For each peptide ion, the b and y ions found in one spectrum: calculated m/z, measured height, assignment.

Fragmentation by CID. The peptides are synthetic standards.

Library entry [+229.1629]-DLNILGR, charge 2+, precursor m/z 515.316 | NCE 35
175.119	12	y1
232.140	3	y2
343.221	2	y6^2+
345.197	40	b1
458.281	12	b2
572.324	41	b3
685.408	100	b4
798.492	41	b5
855.514	27	b6

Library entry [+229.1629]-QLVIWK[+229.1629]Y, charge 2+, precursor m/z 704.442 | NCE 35
358.229	68	b1
471.313	72	b2
539.339	39	y2
570.381	100	b3
613.905	84	b6^2+
683.465	79	b4
725.418	82	y3
838.502	83	y4
869.545	23	b5
937.571	51	y5
1050.655	51	y6

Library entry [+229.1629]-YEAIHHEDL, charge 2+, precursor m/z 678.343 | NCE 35
382.190	4	y6^2+
393.234	2	b1
422.232	6	b5^2+
490.761	21	b6^2+
513.230	32	y4
522.276	7	b2
555.282	87	b7^2+
593.313	11	b3
612.796	100	b8^2+
650.289	15	y5
706.397	32	b4
763.373	1	y6
834.410	3	y7
843.456	59	b5
980.515	3	b6

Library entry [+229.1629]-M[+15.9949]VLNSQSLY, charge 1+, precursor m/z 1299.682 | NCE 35
377.206	3	b1
476.274	7	b2
589.358	14	b3
703.401	16	b4
790.433	14	b5
824.415	2	y7
918.492	40	b6
923.483	10	y8
1005.524	46	b7
1118.608	100	b8

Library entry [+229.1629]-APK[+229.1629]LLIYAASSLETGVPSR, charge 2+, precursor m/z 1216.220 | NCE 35
359.204	2	y3
515.294	1	y5
616.341	8	y6
700.458	2	b9^2+
745.384	3	y7
755.518	5	b3
844.032	1	b12^2+
858.468	2	y8
868.602	9	b4
908.553	3	b13^2+
945.500	5	y9
959.077	1	b14^2+
981.686	10	b5
987.587	7	b15^2+
1017.593	1	y17^2+
1032.532	5	y10
1037.122	4	b16^2+
1066.120	100	y18^2+
1085.648	5	b17^2+
1094.770	9	b6
1103.569	10	y11
1129.164	6	b18^2+
1174.606	16	y12
1257.833	7	b7
1328.871	7	b8
1337.670	18	y13
1399.908	5	b9
1450.754	12	y14
1486.940	2	b10
1563.838	10	y15
1573.972	1	b11
1676.922	6	y16
1816.098	5	b13
1974.168	2	b15

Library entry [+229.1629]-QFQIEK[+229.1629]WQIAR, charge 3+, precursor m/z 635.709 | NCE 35
246.156	1	y2
358.229	7	b1
359.240	3	y3
487.299	3	y4
505.297	6	b2
515.822	16	y6^2+
580.343	3	y7^2+
616.874	27	b6^2+
673.378	8	y5
700.914	5	y9^2+
709.913	11	b7^2+
746.440	3	b4
773.943	18	b8^2+
774.448	44	y10^2+
830.485	22	b9^2+
866.003	37	b10^2+
875.482	100	b5

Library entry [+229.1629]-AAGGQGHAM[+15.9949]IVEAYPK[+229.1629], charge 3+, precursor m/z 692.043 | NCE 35
376.276	11	y1
404.717	15	b7^2+
429.266	1	b3
440.235	20	b8^2+
473.328	86	y2
513.753	50	b9^2+
524.816	3	y7^2+
570.295	59	b10^2+
598.333	2	y8^2+
614.346	2	b5
619.829	64	b11^2+
633.852	3	y9^2+
636.392	28	y3
671.367	73	b6
684.351	19	b12^2+
702.381	3	y10^2+
707.429	21	y4
719.869	100	b13^2+
730.892	3	y11^2+
794.921	3	y12^2+
801.401	46	b14^2+
808.426	11	b7
823.432	2	y13^2+
836.472	34	y5
849.927	4	b15^2+
851.943	2	y14^2+
879.463	4	b8
887.461	2	y15^2+
935.540	20	y6
1026.499	1	b9
1048.624	5	y7
1195.659	3	y8
1266.697	1	y9

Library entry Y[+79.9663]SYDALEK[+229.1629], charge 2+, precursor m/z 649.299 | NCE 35
331.069	5	b2
376.276	58	y1
484.269	10	y6^2+
494.132	2	b3
505.318	100	y2
527.785	1	y7^2+
609.159	18	b4
618.402	55	y3
680.196	20	b5
689.440	26	y4
793.280	47	b6
804.466	21	y5
922.323	25	b7
967.530	5	y6

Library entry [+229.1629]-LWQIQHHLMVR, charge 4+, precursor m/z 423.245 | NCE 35
175.119	2	y1
259.660	3	y4^2+
274.187	5	y2
307.501	2	y7^3+
328.189	6	y5^2+
343.254	19	b1
345.196	12	y8^3+
391.556	5	b7^3+
396.719	36	y6^2+
405.228	19	y3
429.250	2	b8^3+
460.748	12	y7^2+
472.931	3	b9^3+
505.953	1	b10^3+
517.290	100	y8^2+
518.312	20	y4
529.334	18	b2
581.319	12	y9^2+
586.830	15	b7^2+
643.372	1	b8^2+
655.371	7	y5
657.392	23	b3
770.476	2	b4
792.430	3	y6